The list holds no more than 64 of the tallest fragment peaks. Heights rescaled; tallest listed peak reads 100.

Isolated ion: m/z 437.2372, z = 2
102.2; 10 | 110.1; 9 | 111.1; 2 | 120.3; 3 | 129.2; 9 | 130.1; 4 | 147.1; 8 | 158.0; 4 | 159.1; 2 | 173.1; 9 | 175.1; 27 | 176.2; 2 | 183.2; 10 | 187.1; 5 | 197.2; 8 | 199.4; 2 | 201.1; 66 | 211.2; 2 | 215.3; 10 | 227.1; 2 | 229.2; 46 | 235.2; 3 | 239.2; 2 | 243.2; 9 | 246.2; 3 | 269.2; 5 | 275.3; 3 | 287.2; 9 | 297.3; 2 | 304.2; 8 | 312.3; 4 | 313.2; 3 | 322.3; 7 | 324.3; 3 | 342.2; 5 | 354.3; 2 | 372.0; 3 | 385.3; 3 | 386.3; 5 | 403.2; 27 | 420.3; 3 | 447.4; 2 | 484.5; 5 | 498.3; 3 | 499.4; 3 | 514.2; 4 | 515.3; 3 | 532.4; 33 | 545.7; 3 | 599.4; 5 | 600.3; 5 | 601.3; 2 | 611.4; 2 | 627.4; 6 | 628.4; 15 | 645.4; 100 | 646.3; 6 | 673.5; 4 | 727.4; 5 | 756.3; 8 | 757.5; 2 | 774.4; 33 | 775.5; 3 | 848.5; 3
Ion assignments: [(175.1, "y1"), (304.2, "y2"), (403.2, "y3"), (532.4, "y4"), (645.4, "y5"), (774.4, "y6"), (229.2, "b2"), (342.2, "b3"), (287.2, "y2-NH3"), (385.3, "y3-H2O"), (386.3, "y3-NH3"), (514.2, "y4-H2O"), (627.4, "y5-H2O"), (628.4, "y5-NH3"), (756.3, "y6-H2O"), (211.2, "b2-H2O"), (324.3, "b3-H2O"), (201.1, "a2"), (646.3, "y5 M+1"), (775.5, "y6 M+1")]
Candidate peptides: {"VELEVER": 0.99}
Mods: none
Chemical formula: C37H64N10O14
Cleavages seen: 6 of 6
Precursor neutral mass: 872.460 Da

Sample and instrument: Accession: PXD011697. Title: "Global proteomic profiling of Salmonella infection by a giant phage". Taxon: Salmonella phage SPN3US. Recorded for this sample: material: cells; medium: M9CA medium with glucose. Proteins were proteolysed with trypsin. Recorded on Orbitrap Fusion Lumos. Fragment masses are of low resolution, good to about 0.5 m/z.